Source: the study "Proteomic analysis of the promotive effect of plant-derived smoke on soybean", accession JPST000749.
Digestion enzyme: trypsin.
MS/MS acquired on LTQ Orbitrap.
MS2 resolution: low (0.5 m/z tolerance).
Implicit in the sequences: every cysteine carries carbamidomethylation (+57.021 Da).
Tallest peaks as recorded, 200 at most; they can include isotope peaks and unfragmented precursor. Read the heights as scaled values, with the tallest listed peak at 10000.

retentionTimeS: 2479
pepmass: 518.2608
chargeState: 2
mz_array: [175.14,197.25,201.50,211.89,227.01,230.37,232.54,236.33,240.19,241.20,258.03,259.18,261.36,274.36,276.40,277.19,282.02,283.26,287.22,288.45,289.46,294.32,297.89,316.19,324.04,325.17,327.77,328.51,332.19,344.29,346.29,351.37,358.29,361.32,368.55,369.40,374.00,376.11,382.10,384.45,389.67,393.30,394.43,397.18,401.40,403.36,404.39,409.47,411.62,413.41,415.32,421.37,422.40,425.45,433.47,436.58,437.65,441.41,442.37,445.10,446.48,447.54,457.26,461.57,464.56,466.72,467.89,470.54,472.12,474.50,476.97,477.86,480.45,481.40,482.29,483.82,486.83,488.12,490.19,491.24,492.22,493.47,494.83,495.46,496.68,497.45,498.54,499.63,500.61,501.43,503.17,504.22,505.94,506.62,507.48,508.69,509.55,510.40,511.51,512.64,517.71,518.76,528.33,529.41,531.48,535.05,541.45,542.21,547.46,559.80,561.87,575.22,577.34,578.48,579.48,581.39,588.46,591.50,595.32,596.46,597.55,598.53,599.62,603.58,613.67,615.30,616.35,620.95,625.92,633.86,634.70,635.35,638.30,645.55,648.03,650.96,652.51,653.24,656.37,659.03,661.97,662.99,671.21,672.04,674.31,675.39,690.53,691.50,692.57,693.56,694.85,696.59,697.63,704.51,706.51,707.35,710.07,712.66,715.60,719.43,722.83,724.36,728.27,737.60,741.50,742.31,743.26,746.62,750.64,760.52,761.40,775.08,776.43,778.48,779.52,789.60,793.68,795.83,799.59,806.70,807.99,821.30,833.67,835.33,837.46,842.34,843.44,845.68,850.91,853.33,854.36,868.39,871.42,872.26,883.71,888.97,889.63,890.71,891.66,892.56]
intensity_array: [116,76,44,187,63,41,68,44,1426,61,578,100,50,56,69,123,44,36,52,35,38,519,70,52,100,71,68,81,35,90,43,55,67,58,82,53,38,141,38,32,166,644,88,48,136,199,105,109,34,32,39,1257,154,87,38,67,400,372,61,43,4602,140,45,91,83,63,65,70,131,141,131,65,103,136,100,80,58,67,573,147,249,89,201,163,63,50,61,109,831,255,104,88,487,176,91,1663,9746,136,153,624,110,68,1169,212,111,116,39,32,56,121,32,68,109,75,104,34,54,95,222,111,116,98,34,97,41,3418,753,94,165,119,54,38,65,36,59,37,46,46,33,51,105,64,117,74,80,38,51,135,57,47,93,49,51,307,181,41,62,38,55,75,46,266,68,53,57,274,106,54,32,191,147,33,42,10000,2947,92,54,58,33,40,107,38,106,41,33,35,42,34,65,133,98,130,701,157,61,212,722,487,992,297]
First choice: GSIYSSFFK (prob. 0.99)
PTMs: none | Molecular formula: C50H70N10O14 | Calculated monoisotopic mass: 1034.5073 Da | Precursor mass error: -0.2 ppm | Matched intensity: 69% | Order not shown by the fragments: G1-S2
Assignments: b3-H2O (240.19), y2 (294.32), a4 (393.30), b4 (421.37), b4 isotope (422.40), y3 (441.41), y3 isotope (442.37), y7++ (446.48), parent-H2O++ (509.55), y4 (528.33), y4 isotope (529.41), b6 (595.32), b6 isotope (596.46), y5 (615.30), y5 isotope (616.35), b7-H2O (724.36), b7 (742.31), b7 isotope (743.26), y6 (778.48), y6 isotope (779.52), b8-H2O (871.42), b8-H2O isotope (872.26), b8 (889.63), b8 isotope (890.71), y7 (891.66), y7 isotope (892.56)